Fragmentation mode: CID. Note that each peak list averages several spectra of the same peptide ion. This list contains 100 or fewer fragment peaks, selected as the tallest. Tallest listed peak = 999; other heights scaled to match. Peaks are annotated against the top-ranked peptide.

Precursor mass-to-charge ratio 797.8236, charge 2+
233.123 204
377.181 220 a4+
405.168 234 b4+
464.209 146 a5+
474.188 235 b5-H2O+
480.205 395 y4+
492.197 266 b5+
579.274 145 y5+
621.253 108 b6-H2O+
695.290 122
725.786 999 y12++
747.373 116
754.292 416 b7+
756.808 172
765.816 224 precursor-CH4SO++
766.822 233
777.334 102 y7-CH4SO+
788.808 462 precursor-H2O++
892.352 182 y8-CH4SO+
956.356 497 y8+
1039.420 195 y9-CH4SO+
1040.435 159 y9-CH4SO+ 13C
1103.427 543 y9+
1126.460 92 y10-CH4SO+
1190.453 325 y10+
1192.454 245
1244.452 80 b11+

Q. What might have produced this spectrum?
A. SGPYSFDDM[Oxidation]VEM[Oxidation]GK
Certainty: 99%
Also possible: none

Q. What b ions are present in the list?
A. b4, b5, b7 and b11.

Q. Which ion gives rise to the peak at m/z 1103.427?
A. The peak at m/z 1103.427 is assigned to y9+, which represents the last 9 residues (FDDMVEMGK), charge 1+.

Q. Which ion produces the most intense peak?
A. m/z 725.786 is due to y12++, that is, the last 12 residues (PYSFDDMVEMGK), charge 2+.